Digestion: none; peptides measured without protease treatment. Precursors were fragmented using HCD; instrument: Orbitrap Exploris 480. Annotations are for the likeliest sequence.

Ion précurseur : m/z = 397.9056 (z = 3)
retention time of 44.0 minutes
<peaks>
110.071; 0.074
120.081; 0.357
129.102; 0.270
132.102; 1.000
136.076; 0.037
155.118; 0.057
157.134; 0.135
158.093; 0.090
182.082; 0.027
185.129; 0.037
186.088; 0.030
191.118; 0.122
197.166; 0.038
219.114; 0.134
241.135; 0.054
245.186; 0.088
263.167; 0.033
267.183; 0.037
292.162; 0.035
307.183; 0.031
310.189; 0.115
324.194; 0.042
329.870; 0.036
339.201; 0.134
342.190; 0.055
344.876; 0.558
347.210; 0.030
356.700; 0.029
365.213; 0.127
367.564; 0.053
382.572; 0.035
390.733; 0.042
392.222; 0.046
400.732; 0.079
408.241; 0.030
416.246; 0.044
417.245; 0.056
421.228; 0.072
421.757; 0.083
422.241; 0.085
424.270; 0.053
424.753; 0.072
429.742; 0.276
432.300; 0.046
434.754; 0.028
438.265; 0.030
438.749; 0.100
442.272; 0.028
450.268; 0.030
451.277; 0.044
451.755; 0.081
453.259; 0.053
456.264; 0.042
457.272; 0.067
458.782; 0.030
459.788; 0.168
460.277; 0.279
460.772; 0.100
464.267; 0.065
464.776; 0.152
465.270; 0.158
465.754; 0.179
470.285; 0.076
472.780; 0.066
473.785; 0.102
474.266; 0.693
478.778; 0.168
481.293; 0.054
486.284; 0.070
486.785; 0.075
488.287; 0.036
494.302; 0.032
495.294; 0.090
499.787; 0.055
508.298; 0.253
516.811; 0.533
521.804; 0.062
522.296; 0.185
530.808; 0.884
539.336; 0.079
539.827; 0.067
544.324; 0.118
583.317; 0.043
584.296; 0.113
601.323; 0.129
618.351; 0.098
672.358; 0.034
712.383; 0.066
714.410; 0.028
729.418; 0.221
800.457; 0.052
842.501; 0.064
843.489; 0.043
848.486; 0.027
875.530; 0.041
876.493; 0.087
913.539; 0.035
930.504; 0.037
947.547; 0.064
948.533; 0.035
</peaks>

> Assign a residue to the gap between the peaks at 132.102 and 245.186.
The residue matching the gap of 113.084 is leucine or isoleucine (L/I), residue mass 113.084.

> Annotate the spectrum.
132.102 [y1 +L] | 245.186 [y2 +L] | 539.336 [y9²⁺] | 186.088 [b2 +NA] | 342.190 [b3 +R] | 470.285 [b4 +K] | 601.323 [b5 +M] | 729.418 [b6 +K] | 365.213 [b6²⁺] | 876.493 [b7 +F] | 438.749 [b7²⁺] | 474.266 [b8²⁺ +A] | 530.808 [b9²⁺ +L] | 453.259 [b4-NH3] | 583.317 [b5-H2O] | 584.296 [b5-NH3] | 292.162 [b5-H2O²⁺] | 356.700 [b6-NH3²⁺] | 429.742 [b7-H2O²⁺] | 930.504 [b8-NH3] | 465.754 [b8-NH3²⁺] | 521.804 [b9-H2O²⁺] | 522.296 [b9-NH3²⁺] | 158.093 [a2] | 157.134 [internal AL-CO] | 185.129 [internal AL] | 191.118 [internal FA-CO] | 219.114 [internal FA] | 347.210 [internal KFA] | 416.246 [internal RKM] | 120.081 [imm(F)]

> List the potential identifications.
NARKMKFALL
ID confidence: 99%
Other possibilities: none close